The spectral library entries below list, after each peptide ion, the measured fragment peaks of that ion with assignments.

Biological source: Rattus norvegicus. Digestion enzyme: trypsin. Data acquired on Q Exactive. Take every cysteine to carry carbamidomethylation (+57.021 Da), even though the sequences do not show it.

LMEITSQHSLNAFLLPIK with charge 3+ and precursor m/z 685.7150
147.113	164	y1
159.091	33	?
169.134	999	?
175.119	34	?
183.149	160	internal LP-CO
197.128	60	internal IT-H2O
199.180	35	?
201.123	33	internal SL
204.045	39	?
211.144	144	internal LP
215.139	130	internal IT
217.137	776	a2
233.165	136	?
243.134	30	internal EI
244.165	36	?
245.132	338	b2
249.161	32	?
255.111	36	?
260.197	72	y2
261.090	191	internal ME
273.119	44	?
303.112	73	?
308.113	32	?
326.172	41	?
357.249	928	y3
374.177	181	b3
379.151	39	?
470.333	188	y4
550.291	28	?
555.820	28	?
583.420	44	y5
730.488	45	y6
775.936	32	y14-H2O^2+
801.528	31	y7
839.406	44	?
851.543	31	?
878.473	94	?
898.498	49	?
915.566	96	y8
994.516	38	?
1025.557	63	?
1028.650	59	y9
1081.524	163	?
1099.551	77	?
1110.620	126	?
1115.687	231	y10
1212.618	75	?
1228.607	75	?
1252.738	149	y11
1323.656	33	?
1325.720	56	?
1341.686	105	?
1437.755	35	?
1454.755	127	?
1467.829	85	y13
1568.879	257	y14
1585.790	38	b14
1681.967	121	y15
1791.985	262	?
1811.003	339	y16
1878.617	117	?
1942.041	86	y17
2041.271	62	?
2043.674	57	?
Estimated probability: 0.99

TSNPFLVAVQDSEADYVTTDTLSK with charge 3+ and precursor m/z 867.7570
189.087	84	b2
201.083	84	?
202.093	76	?
203.065	83	internal DS
217.134	108	internal PF-CO
227.064	91	?
234.145	127	y2
236.334	111	?
244.092	137	internal QD
245.128	161	internal PF
284.199	121	internal LVA
314.171	87	?
343.158	114	?
354.176	75	?
358.213	269	internal PFL
371.196	81	?
385.208	96	?
448.276	186	y4
484.275	92	?
528.318	104	internal PFLVA
547.261	101	b5
563.299	113	y5
615.304	95	?
660.339	148	b6
664.352	253	y6
742.386	131	b7-NH3
759.400	128	b7
765.396	999	y7
830.441	152	b8
859.538	186	?
863.048	223	?
864.466	544	y8
1028.534	130	?
1136.612	175	?
1137.607	580	?
1142.564	395	y10
1213.595	417	y11
1342.650	157	y12
1430.654	119	?
1450.786	118	?
1735.901	525	?
1773.563	107	?
2486.214	109	?
2627.928	130	?
Estimated probability: 0.99

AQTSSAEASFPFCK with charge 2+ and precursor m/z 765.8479
110.071	71	?
120.081	62	imm F
127.087	52	?
129.102	333	y1-H2O
136.076	130	?
143.118	50	?
147.113	88	y1
155.081	76	?
157.134	54	?
159.077	78	?
160.851	62	?
166.050	72	?
171.076	51	?
172.072	51	?
175.119	215	?
183.076	227	b2-NH3
185.165	158	?
200.103	507	b2
212.103	58	?
213.159	101	?
214.156	65	?
235.834	54	?
242.151	86	?
243.109	145	?
244.093	65	?
262.151	50	?
269.123	122	?
297.118	96	?
301.150	73	b3
307.143	195	y2
412.143	66	?
474.265	59	?
504.274	56	?
508.293	53	?
551.264	999	y4
613.372	53	?
660.340	113	?
691.308	73	?
698.328	151	y5
735.384	135	?
758.384	89	?
785.357	169	y6
788.419	59	?
856.389	139	y7
862.927	53	?
871.639	387	?
878.465	129	?
886.440	883	?
895.446	130	?
903.071	134	?
939.981	68	?
961.479	213	?
979.517	184	?
985.429	162	y8
1029.474	88	?
1056.468	159	y9
1101.528	137	?
1107.559	111	?
1143.491	168	y10
1216.541	66	?
1230.533	149	y11
1300.642	66	?
1331.561	333	y12
1530.791	358	?
Estimated probability: 0.99